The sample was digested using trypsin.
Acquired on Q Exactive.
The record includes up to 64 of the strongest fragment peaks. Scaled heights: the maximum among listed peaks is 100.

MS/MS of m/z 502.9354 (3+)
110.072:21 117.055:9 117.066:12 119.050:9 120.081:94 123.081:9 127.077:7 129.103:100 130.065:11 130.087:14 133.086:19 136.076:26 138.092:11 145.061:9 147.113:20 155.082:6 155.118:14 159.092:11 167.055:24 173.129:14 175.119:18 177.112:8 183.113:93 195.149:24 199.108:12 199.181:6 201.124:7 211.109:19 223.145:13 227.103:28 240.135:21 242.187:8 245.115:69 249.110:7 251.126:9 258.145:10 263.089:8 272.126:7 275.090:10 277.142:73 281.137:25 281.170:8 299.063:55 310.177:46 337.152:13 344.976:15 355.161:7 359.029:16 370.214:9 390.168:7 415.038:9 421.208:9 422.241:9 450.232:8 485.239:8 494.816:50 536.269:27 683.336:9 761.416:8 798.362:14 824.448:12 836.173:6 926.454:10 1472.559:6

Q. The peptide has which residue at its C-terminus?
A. Lysine, K.

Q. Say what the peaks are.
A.
147.113 y_1+
310.177 y_2+
536.269 y_4+
683.336 y_5+
798.362 y_6+
926.454 y_7+
211.109 b_2+
355.161 b_4+
824.448 b_8+
129.103 y_1-H2O+
130.087 y_1-NH3+
421.208 y_3-H2O+
337.152 b_4-H2O+
450.232 b_5-H2O+
183.113 a_2+
240.135 a_3+
258.145 internal-GSI
120.081 imm F
136.076 imm Y

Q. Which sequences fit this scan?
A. (pyro)-QVGSILKDFPEYK
Match confidence: 0.99
Other candidates: nothing close

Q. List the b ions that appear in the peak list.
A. b2, b4 and b8.

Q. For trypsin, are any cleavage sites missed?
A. 1 skipped, after K7.